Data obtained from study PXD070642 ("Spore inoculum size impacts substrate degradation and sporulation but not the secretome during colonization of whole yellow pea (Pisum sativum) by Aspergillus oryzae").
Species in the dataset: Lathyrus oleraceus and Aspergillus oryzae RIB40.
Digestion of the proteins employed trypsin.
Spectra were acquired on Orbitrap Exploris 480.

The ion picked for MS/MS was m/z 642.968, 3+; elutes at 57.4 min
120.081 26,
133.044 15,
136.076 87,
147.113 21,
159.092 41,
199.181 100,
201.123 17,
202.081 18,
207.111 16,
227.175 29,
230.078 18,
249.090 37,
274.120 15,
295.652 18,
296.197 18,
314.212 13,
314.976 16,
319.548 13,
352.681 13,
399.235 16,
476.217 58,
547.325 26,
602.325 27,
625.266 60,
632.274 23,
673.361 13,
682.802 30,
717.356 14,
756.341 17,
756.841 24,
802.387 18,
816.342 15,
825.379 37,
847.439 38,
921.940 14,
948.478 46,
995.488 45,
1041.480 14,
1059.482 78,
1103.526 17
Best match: TM[Oxidation]INPQDYTGENPLW[Trp->Kynurenin]K - 0.40
Ions assigned: Y immonium = 136.076, y1 = 147.113, W immonium = 159.092, b2 = 249.090, b4 = 476.217, y4 = 547.325, b7 = 816.342, y7 = 847.439, y8 = 948.478